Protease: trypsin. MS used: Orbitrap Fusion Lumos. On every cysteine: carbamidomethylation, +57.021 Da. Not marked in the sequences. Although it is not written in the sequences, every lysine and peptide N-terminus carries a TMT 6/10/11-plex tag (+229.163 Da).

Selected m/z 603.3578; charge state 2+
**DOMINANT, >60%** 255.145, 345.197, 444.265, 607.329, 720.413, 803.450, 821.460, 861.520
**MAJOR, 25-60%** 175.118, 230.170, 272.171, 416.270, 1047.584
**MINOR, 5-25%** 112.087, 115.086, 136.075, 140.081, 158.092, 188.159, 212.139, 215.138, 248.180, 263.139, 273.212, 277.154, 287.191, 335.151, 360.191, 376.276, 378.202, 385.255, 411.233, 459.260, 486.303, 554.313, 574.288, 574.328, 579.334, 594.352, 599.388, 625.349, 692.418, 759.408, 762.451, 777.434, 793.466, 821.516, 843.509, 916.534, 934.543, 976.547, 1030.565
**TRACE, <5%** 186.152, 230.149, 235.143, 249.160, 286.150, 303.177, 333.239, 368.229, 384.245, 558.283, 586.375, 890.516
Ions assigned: 175.118 y1 +R; 272.171 y2 +P; 385.255 y3 +I; 486.303 y4 +T; 599.388 y5 +L; 762.451 y6 +Y; 861.520 y7 +V; 345.197 b1 +D; 444.265 b2 +V; 607.329 b3 +Y; 720.413 b4 +L; 821.460 b5 +T; 934.543 b6 +I; 158.092 y1-NH3; 255.145 y2-NH3; 368.229 y3-NH3; 235.143 y4-NH3(2+); 843.509 y7-H2O; 803.450 b5-H2O; 916.534 b6-H2O; 416.270 a2; 579.334 a3; 692.418 a4; 793.466 a5; 594.352 parent-H2O(2+); 215.138 internal LT; 249.160 internal YL-CO; 263.139 internal VY; 277.154 internal YL; 360.191 internal YLT-H2O; 378.202 internal YLT; 112.087 imm R-NH3; 136.075 imm Y; 230.170 whole tag
Top hit: DVYLTIPR, almost certain
Mods: only the fixed ones; Calculated mass: 1204.7019 Da; Precursor error: -0.7 ppm; Matched intensity: 79%; Bonds covered: 7 of 7; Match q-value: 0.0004; Residues whose order the peaks leave open: none